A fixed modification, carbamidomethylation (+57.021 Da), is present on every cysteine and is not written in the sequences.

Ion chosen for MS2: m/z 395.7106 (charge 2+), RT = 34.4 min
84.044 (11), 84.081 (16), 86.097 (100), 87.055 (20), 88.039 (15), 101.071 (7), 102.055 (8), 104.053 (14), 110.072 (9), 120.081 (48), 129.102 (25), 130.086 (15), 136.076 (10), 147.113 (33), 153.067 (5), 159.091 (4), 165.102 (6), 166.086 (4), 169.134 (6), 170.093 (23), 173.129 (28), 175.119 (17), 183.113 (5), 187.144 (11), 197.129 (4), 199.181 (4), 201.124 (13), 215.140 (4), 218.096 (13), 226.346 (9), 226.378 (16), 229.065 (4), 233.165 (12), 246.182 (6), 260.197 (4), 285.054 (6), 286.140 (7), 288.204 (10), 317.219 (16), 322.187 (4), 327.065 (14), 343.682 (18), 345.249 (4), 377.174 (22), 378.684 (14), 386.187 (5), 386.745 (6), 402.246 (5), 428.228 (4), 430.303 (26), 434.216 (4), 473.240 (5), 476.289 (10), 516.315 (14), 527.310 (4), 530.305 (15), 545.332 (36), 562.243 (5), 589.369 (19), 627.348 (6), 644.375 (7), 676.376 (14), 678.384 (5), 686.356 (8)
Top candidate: NMDLGLK
ID confidence: confident, 99%
Monoisotopic mass: 789.4055 Da
Share of listed intensity explained: 43%
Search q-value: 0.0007
Source protein: Extracellular sulfatase Sulf-2 (SULF2, Q8IWU5)
Assignments:
84.081 Imm-K-NH3
86.097 Imm-L/I
87.055 a1
88.039 Imm-D
104.053 Imm-M
129.102 y1-H2O
130.086 y1-NH3
147.113 y1
218.096 a2
229.065 b2-NH3
260.197 y2
286.140 internal-DLG
317.219 y3
430.303 y4
545.332 y5
676.376 y6

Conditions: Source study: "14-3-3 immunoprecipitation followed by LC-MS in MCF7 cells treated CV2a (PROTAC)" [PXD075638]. In terms of species, the sample is from Homo sapiens. Pan-14-3-3 antibody immunoprecipitation from 1 mg lysate on protein A/G magnetic beads, on-bead trypsin digestion, C18 desalting; nanoLC C18 50 cm, 68 min gradient, Orbitrap Exploris 480, DDA HCD positive mode. Conditions of this sample: strain: MCF7; material: cells; extract: pan-14-3-3 immunoprecipitation. Digest: trypsin. Mass spectrometer: Orbitrap Exploris 480. Fragmentation method: HCD.